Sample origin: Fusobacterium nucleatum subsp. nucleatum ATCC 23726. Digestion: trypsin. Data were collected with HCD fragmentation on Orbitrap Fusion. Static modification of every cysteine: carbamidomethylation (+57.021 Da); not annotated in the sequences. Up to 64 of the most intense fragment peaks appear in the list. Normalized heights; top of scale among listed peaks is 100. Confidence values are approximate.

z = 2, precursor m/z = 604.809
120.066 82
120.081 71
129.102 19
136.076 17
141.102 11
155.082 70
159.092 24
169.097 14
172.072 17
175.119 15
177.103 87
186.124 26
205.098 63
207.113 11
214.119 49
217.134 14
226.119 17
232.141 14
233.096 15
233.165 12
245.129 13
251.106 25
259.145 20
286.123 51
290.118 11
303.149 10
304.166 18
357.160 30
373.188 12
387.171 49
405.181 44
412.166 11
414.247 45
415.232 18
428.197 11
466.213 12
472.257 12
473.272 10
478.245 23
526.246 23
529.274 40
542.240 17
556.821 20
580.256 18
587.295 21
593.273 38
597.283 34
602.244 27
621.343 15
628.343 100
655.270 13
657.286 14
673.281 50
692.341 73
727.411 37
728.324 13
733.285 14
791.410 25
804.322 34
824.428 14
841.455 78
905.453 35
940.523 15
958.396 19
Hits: {"GFVNVVDM(+15.99)VGR": "99%"}
Molecular formula: C52H85N15O16S; Monoisotopic mass: 1207.6019 Da; Explained intensity: 42%
Peak annotations:
120.08 → imm. F
175.12 → y1
177.10 → a2
205.10 → b2
232.14 → y2
304.17 → b3
414.25 → y4-CH4SO
478.25 → y4
529.27 → y5-CH4SO
593.27 → y5
628.34 → y6-CH4SO
692.34 → y6
727.41 → y7-CH4SO
791.41 → y7
841.46 → y8-CH4SO
905.45 → y8
940.52 → y9-CH4SO